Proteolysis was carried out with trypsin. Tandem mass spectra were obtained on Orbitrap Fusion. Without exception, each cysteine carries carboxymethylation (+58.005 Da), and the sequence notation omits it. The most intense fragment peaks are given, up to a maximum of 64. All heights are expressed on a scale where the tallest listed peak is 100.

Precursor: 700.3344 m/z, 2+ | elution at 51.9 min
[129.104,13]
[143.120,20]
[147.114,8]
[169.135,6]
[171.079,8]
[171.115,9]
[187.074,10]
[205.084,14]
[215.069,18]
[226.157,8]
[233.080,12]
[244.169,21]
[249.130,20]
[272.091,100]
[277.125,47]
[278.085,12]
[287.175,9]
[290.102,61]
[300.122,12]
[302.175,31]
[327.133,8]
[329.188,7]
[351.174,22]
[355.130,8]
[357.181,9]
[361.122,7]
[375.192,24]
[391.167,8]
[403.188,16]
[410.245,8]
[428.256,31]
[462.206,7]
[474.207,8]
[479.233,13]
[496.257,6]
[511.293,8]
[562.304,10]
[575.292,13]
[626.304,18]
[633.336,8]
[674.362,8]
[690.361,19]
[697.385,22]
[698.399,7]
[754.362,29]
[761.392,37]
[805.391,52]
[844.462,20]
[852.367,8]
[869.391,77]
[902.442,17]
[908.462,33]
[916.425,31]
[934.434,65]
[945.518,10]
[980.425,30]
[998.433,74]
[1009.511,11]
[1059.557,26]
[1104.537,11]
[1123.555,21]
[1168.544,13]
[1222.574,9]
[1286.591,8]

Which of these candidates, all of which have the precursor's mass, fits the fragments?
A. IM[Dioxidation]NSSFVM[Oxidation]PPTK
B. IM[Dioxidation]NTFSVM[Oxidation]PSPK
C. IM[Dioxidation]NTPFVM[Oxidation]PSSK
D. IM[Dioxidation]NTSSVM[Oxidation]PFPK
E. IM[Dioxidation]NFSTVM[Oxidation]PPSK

Pick B, IM[Dioxidation]NTFSVM[Oxidation]PSPK.

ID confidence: 90%
Assignments: 129.104 = y1-H2O, 147.114 = y1, 226.157 = y2-H2O, 244.169 = y2, 249.130 = a2, 277.125 = b2, 391.167 = b3, 410.245 = y4-H2O, 428.256 = y4, 474.207 = b4-H2O, 496.257 = y9-H2O++, 511.293 = y5-CH4SO, 575.292 = y5, 674.362 = y6, 761.392 = y7, 844.462 = y8-CH4SO, 908.462 = y8, 945.518 = y9-CH4SO, 1009.511 = y9, 1059.557 = y10-CH4SO, 1123.555 = y10, 1286.591 = y11